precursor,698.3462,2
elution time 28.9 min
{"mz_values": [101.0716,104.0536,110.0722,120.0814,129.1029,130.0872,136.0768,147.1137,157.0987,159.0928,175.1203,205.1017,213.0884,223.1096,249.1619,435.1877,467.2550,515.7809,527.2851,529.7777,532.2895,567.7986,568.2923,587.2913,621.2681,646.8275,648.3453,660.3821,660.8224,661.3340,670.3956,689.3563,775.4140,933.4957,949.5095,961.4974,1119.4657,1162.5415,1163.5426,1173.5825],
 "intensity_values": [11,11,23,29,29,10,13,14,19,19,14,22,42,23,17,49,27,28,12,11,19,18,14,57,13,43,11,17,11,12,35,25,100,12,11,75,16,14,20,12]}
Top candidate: VRFEKDWPDFG
Confidence: 0.99
PTMs: none; Chemical formula: C66H90N16O18; Theoretical neutral mass: 1394.6619 Da; Cleavages seen: 7 of 10; Protein match: DNA mismatch repair protein MutS (C3Y92_06815, A0A4P6HII4); Order not fixed by the main ion series: V1-E4
Peak assignments:
- 120.0814: imm(F)
- 159.0928: imm(W)
- 213.0884: internal PD
- 223.1096: y2
- 435.1877: y4
- 529.7777: b8^2+
- 532.2895: b4
- 587.2913: b9^2+
- 621.2681: y5
- 660.3821: b5
- 660.8224: b10^2+
- 775.4140: b6
- 933.4957: a7
- 961.4974: b7
- 1173.5825: b9

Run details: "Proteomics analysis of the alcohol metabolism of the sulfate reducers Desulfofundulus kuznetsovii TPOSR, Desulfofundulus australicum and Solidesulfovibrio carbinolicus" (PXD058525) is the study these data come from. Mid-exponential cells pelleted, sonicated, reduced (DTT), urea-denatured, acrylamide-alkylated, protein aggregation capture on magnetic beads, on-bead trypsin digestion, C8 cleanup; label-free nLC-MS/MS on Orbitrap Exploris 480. Proteins were digested with trypsin. Acquisition details: instrument Orbitrap Exploris 480, fragmentation HCD.